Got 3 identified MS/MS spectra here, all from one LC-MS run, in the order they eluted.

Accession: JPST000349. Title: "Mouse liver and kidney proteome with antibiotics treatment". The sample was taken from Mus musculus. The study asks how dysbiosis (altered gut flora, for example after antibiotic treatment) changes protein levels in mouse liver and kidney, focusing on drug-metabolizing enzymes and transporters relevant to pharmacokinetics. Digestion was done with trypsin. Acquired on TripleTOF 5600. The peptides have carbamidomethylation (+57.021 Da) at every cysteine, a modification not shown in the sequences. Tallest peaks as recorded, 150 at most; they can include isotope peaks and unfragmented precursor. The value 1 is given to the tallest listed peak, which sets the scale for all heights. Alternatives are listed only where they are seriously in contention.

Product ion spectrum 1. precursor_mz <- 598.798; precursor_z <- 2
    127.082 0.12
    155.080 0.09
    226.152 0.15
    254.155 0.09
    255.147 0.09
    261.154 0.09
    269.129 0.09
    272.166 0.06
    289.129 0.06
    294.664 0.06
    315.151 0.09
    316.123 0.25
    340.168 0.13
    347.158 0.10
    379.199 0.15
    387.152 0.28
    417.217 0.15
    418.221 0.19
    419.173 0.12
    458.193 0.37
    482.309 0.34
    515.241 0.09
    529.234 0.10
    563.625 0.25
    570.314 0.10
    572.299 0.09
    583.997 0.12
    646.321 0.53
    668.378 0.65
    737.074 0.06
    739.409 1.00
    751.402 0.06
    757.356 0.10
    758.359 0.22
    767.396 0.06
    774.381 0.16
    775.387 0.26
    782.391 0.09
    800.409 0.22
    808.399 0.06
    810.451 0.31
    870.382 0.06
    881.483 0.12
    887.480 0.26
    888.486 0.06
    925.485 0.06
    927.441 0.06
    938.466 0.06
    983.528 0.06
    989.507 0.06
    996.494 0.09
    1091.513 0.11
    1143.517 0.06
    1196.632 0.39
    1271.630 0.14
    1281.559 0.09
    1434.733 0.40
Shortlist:
  [+42.0106]-SADAAAGEPLPR [0.99]
Ion assignments: 739.409 [y7]; 668.378 [y6]; 458.193 [b5]; 482.309 [y4]; 810.451 [y8]; 387.152 [b4]; 881.483 [y9]; 529.234 [b6]; 255.147 [y2-NH3]; 996.494 [y10]

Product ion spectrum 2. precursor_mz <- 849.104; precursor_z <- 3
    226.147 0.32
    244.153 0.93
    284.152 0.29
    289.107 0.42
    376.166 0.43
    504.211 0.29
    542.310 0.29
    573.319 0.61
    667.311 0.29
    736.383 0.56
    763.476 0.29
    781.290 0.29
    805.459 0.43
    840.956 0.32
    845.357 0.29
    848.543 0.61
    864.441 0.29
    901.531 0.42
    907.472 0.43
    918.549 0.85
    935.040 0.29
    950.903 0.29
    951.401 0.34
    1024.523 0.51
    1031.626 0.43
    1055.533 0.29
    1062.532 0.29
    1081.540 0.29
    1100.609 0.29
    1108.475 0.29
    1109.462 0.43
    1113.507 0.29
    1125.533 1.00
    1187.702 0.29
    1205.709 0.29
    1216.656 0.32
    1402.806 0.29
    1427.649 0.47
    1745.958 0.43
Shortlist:
  GLVHPLSTLISSSQTCQYTLDPK [0.90]
Ion assignments: 1125.533 [y9]; 918.549 [b9]; 573.319 [y5]; 736.383 [y6]; 1427.649 [y12]; 1031.626 [b10]; 805.459 [b8]; 1187.702 [b12-H2O]; 864.441 [y7]; 1205.709 [b12]

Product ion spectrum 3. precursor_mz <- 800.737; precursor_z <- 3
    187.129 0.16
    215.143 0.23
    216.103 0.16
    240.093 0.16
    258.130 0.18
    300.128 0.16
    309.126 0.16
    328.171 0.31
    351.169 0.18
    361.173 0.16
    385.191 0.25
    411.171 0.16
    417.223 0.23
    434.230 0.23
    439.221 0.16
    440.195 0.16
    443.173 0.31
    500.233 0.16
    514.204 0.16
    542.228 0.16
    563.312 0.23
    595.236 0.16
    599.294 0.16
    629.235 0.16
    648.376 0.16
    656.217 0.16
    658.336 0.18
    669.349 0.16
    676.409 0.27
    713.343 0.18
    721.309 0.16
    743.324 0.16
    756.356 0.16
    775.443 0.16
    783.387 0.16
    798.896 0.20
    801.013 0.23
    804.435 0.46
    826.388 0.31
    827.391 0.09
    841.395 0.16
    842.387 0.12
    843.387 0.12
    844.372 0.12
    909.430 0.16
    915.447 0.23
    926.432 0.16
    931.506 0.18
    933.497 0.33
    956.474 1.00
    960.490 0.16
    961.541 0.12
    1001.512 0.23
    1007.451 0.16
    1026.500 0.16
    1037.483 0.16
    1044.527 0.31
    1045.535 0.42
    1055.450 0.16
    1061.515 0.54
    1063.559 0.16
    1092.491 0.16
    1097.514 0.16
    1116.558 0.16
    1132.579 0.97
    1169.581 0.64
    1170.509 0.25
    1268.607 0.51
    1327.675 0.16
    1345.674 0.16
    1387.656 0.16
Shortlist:
  ITLEGPTEDVNVAQEQIEGMVK [0.90]
Ion assignments: 956.474 [b9]; 1132.579 [y10]; 1169.581 [b11]; 1061.515 [y9]; 804.435 [y7]; 933.497 [y8]; 1044.527 [y9-NH3]; 417.223 [y4-NH3]; 915.447 [y8-H2O]; 215.143 [b2]; 1327.675 [y12-H2O]; 1345.674 [y12]